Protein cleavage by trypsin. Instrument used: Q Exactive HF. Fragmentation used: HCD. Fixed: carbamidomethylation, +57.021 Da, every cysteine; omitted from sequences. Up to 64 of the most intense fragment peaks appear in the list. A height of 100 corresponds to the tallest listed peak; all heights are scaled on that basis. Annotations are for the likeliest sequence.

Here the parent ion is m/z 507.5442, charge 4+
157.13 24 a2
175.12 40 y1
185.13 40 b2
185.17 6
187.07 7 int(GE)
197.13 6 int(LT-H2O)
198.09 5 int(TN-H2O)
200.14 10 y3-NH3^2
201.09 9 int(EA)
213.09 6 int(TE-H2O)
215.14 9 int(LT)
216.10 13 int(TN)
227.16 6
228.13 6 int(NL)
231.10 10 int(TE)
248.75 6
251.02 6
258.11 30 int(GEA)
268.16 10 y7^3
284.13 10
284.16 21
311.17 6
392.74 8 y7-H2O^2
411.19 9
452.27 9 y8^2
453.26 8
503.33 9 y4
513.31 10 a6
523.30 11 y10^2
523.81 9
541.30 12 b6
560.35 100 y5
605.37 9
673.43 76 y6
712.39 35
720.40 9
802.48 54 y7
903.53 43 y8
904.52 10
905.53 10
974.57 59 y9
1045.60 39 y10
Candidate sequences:
1. LAVGEALTNLAATEIGSLKR [near certain]
Formula: C88H155N25O29 | Bond coverage: 10 of 19 | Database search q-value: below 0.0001